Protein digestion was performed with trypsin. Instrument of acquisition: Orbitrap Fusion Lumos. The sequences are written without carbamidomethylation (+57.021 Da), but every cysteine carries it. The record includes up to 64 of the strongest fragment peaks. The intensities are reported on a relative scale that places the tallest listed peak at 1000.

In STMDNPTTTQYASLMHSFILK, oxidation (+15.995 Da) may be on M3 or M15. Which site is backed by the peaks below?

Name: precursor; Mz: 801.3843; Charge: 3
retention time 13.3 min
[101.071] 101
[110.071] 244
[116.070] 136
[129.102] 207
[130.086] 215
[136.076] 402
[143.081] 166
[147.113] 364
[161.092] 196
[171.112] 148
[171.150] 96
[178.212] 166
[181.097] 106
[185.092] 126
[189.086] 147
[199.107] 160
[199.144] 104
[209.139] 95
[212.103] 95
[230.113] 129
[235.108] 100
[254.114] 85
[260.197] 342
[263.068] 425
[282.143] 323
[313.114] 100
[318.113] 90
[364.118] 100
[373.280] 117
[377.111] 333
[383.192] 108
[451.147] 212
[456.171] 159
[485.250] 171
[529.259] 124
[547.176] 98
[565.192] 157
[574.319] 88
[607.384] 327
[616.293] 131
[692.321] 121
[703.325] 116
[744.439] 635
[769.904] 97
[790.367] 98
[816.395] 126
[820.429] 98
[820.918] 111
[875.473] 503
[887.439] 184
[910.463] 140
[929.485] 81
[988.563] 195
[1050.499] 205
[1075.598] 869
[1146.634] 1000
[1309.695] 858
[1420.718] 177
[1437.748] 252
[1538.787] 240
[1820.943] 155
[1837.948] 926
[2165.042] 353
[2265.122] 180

The observation of y9+ at 1075.598, y10+ at 1146.634 and y16+ at 1837.948 is consistent with M3 and inconsistent with M15. Modified at M3: STM(+15.99)DNPTTTQYASLMHSFILK.

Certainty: confident, 99%
Peak identities: 101.071 is Imm-Q, 110.071 is Imm-H, 129.102 is y1-H2O+, 130.086 is y1-NH3+, 136.076 is Imm-Y, 147.113 is y1+, 161.092 is a2+, 171.112 is int PT-CO, 181.097 is int PT-H2O, 189.086 is b2+, 199.107 is int PT, 212.103 is int NP, 230.113 is int TQ, 235.108 is int YA, 260.197 is y2+, 263.068 is int M(+15.99)D, 318.113 is b3-H2O+, 364.118 is int TM(+15.99)D, 373.280 is y3+, 377.111 is int M(+15.99)DN, 451.147 is b4+, 485.250 is int HSFI, 529.259 is int PTTTQ, 547.176 is b5-H2O+, 565.192 is b5+, 607.384 is y5+, 692.321 is int PTTTQY, 744.439 is y6+, 769.904 is y13++, 820.429 is y14++, 875.473 is y7+, 988.563 is y8+, 1075.598 is y9+, 1146.634 is y10+, 1309.695 is y11+, 1420.718 is y12-NH3+, 1437.748 is y12+, 1538.787 is y13+, 1837.948 is y16+